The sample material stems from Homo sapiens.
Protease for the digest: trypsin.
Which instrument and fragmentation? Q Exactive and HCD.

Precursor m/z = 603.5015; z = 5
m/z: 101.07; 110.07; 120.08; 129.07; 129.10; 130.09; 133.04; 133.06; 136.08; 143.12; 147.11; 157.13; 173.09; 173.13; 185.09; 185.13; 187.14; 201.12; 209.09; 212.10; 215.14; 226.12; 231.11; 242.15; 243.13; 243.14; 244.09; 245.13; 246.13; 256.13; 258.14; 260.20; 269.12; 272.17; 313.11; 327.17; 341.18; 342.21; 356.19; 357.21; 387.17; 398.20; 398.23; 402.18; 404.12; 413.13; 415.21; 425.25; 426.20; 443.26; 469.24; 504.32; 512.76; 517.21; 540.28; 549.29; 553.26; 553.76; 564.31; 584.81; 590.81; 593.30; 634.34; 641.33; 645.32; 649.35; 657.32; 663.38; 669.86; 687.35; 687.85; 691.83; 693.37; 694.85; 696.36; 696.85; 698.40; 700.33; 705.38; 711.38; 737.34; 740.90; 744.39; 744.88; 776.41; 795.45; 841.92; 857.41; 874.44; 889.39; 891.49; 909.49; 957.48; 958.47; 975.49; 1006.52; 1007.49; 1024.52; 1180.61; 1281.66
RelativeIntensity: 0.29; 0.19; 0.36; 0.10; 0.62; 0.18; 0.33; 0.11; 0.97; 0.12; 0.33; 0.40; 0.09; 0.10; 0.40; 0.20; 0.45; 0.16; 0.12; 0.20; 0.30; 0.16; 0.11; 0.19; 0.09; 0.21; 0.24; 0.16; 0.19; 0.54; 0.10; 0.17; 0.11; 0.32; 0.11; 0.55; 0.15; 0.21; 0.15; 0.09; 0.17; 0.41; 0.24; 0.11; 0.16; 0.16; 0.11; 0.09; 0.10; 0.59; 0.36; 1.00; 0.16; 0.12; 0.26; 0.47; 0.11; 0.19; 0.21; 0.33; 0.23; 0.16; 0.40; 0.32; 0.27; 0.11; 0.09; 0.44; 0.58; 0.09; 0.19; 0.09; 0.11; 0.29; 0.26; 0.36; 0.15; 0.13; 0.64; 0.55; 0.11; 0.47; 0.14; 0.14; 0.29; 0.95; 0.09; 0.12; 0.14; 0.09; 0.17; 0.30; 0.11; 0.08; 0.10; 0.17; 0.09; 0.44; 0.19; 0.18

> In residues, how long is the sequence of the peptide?
Number of residues: 27.

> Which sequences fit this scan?
NKVTPNGYTLDQC(cam)IQTGVDNPGHPFIK
Confidence: secure, 99%

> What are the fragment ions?
101.07 = immonium Q, 110.07 = immonium H, 120.08 = immonium F, 129.10 = y1-H2O, 130.09 = y1-NH3, 133.04 = immonium C(cam), 136.08 = immonium Y, 147.11 = y1, 173.13 = int VT-CO, 187.14 = int TL-CO, 201.12 = int VT, 212.10 = int PN, 215.14 = int TL, 226.12 = b2-NH3, 242.15 = int IQ, 243.14 = b2, 244.09 = int DQ, 245.13 = int PF, 258.14 = int TGV, 260.20 = y2, 269.12 = int PNG, 342.21 = b3, 356.19 = b7++, 398.23 = y7++, 402.18 = int QC(cam)I, 404.12 = int DQC(cam), 425.25 = b4-H2O, 426.20 = int VDNP, 443.26 = b4, 504.32 = y4, 512.76 = y9++, 517.21 = int LDQC(cam), 590.81 = y11++, 593.30 = b11-H2O++, 641.33 = y12++, 649.35 = int PGHPFI, 657.32 = b12-H2O++, 693.37 = b7-H2O, 696.36 = y13-H2O++, 696.85 = y13-NH3++, 698.40 = y6, 711.38 = b7, 737.34 = b13-H2O++, 795.45 = y7, 841.92 = y15++, 857.41 = b8-NH3, 874.44 = b8, 909.49 = y8, 957.48 = b9-H2O, 958.47 = b9-NH3, 975.49 = b9, 1007.49 = y9-NH3, 1024.52 = y9, 1180.61 = y11, 1281.66 = y12

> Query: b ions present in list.
b2, b3, b4, b7, b8 and b9.